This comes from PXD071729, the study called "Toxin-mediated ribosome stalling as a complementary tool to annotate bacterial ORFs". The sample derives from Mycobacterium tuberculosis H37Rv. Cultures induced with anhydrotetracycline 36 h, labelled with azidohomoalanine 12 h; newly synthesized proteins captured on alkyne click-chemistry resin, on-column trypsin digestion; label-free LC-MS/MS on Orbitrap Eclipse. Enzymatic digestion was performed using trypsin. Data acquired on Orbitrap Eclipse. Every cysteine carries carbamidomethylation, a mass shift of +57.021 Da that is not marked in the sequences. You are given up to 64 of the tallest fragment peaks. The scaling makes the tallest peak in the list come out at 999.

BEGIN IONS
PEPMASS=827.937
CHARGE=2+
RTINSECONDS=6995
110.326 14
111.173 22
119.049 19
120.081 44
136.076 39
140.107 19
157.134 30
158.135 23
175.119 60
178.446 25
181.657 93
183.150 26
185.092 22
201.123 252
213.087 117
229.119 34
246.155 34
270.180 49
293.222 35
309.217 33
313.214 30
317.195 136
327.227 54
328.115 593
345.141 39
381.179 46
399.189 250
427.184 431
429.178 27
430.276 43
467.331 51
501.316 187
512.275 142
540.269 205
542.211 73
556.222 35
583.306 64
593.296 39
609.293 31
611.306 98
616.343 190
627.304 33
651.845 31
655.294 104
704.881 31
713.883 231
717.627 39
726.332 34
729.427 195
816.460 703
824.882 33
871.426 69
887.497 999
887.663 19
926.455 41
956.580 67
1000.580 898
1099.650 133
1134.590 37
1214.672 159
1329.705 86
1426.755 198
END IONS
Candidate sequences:
- DIPDDVLASLDAIAAR [99%]
Modified residues: none
Chemical formula: C71H119N19O26
Backbone bonds with an ion: 14 of 15
Protein: Antitoxin VapB2 (vapB2, O07227)
Neutral mass: 1653.859 Da
Peak identities:
mz,ion
175.12,y1
185.09,int. PD-CO
201.12,a2
213.09,int. PD
229.12,b2
246.16,y2
317.20,y3
328.12,int. PDD
427.18,int. PDDV
430.28,y4
501.32,y5
540.27,int. PDDVL
556.22,b5
611.31,int. PDDVLA
616.34,y6
627.30,a6
655.29,b6
704.88,y14-H2O^2
713.88,y14^2
729.43,y7
816.46,y8
887.50,y9
926.46,b9
1000.58,y10
1099.65,y11
1214.67,y12
1329.71,y13
1426.76,y14